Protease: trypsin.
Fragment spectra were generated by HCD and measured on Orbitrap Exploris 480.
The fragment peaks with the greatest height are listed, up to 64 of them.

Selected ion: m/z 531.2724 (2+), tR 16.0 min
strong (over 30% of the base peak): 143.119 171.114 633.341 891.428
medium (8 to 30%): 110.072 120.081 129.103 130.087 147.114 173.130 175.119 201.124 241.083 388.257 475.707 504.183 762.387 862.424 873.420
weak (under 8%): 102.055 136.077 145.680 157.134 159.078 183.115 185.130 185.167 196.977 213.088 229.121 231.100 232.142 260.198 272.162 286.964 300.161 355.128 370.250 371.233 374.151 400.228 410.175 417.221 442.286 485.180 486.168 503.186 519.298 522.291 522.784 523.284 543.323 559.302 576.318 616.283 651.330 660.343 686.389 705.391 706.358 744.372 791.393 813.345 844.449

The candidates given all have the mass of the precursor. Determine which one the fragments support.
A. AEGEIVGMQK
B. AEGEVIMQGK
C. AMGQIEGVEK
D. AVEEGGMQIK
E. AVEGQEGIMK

Option D: AVEEGGMQIK.

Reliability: 99%
Peak identities: a2 143.119 | b2 171.114 | y8 891.428 | y6 633.341 | y1-18 129.103 | y7 762.387 | internal VE-28 201.124 | y1 147.114 | y8-18 873.420 | y3 388.257 | y1-17 130.087 | immonium E 102.055 | y4 519.298 | internal VE 229.121 | y5 576.318 | y2 260.198 | a3 272.162 | y7-18 744.372 | internal GGMQ 374.151 | y3-17 371.233 | y3-18 370.250